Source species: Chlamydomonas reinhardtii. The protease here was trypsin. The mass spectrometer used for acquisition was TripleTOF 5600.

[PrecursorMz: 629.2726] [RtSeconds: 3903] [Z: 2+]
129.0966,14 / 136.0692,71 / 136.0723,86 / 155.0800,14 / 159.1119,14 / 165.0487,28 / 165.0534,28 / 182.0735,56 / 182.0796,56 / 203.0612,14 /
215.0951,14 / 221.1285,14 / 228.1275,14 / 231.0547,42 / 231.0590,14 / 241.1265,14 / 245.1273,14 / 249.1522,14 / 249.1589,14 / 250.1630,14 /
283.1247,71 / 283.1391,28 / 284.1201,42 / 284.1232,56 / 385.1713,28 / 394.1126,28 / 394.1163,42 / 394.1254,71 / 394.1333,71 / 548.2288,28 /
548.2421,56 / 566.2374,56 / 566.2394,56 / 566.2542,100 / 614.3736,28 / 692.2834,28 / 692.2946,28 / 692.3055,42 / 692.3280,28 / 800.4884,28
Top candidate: DDYLNAPGETY, 0.99
Modifications: none
Chemical formula: C55H76N12O22
Calculated mass: 1256.5197 Da
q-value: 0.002
Source protein: Plastocyanin, chloroplastic (PETE, P18068)
Taxon: Chlamydomonas reinhardtii
Peptide ends: one end was not made by the enzyme
Order not fixed by the main ion series: L4-A6, P7-E9
Explained peaks: 136.0723: Imm-Y | 283.1247: y2 | 394.1254: b3 | 182.0796: y1 | 566.2394: y5 | 284.1201: internal-PGE | 283.1391: internal-NAP | 385.1713: internal-PGET | 548.2288: y5-H2O | 692.2834: b6 | 203.0612: a2 | 231.0590: b2